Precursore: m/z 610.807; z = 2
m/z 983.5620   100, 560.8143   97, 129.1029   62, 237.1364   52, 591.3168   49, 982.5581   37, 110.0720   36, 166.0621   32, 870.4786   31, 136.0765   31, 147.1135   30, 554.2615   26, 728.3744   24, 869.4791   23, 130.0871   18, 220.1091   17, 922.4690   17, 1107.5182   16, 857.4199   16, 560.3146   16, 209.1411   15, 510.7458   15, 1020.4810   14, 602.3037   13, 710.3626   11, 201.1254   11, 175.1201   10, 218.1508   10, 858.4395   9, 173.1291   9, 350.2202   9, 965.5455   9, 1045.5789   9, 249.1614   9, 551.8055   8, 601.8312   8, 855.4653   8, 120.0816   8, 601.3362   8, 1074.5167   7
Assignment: LSYEHPEFAK
Certainty: 99%
Also possible: -
Molecular formula: C57H81N13O17; Calculated monoisotopic mass: 1219.5873 Da; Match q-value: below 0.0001; Source protein: Transcription regulator YcdC, C-terminal (DEACI_0309, A0A8S0Y0C1); Residues: 91-100; Protein's organism: Acididesulfobacillus acetoxydans; Residues whose order the peaks leave open: P6-F8
Annotation: 147.1135 y1; 218.1508 y2; 591.3168 y5; 728.3744 y6; 857.4199 y7; 1020.4810 y8; 510.7458 y8++; 1107.5182 y9; 554.2615 y9++; 201.1254 b2; 129.1029 y1-H2O; 130.0871 y1-NH3; 710.3626 y6-H2O; 173.1291 a2; 110.0720 imm H; 120.0816 imm F; 136.0765 imm Y

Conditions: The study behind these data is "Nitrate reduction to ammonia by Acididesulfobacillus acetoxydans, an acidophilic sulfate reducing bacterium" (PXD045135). The biological material was derived from Acididesulfobacillus acetoxydans. Sample conditions: strain: DSM 29876; material: cells; medium: anoxic basal medium with glycerol and yeast extract; time: mid-exponential phase; treatment: nitrate as electron acceptor (20 mM nitrate). The digesting enzyme was trypsin. MS instrument: Orbitrap Exploris 480 | fragmentation: HCD.